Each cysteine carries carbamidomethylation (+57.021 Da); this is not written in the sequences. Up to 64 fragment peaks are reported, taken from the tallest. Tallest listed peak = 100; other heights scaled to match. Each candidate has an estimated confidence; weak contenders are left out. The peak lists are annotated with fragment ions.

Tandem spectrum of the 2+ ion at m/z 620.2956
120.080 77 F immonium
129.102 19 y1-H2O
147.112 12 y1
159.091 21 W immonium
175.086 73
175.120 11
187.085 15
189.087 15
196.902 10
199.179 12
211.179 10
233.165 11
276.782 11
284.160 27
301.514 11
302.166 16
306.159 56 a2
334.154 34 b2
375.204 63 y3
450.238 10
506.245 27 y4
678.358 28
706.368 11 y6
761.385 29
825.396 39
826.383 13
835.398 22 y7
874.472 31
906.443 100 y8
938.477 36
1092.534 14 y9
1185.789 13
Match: FWAESIMPMK (prob. 0.99)
Modifications: none
Elemental formula: C58H86N12O14S2
Share of listed intensity explained: 52%
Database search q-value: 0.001
Source protein: Transcription termination factor 2 (CELE_T23H2.3, P91494)
Position in protein: 612-621
Observed mass: 1238.577 Da
Residues whose order the peaks leave open: S5-I6, P8-M9

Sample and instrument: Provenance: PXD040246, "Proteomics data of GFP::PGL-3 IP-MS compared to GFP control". Biological source: Caenorhabditis elegans. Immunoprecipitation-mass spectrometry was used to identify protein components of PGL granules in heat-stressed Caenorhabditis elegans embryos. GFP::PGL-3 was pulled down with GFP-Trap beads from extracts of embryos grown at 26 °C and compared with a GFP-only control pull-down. Digest: trypsin. How were the spectra acquired? On Orbitrap Exploris 480, using HCD.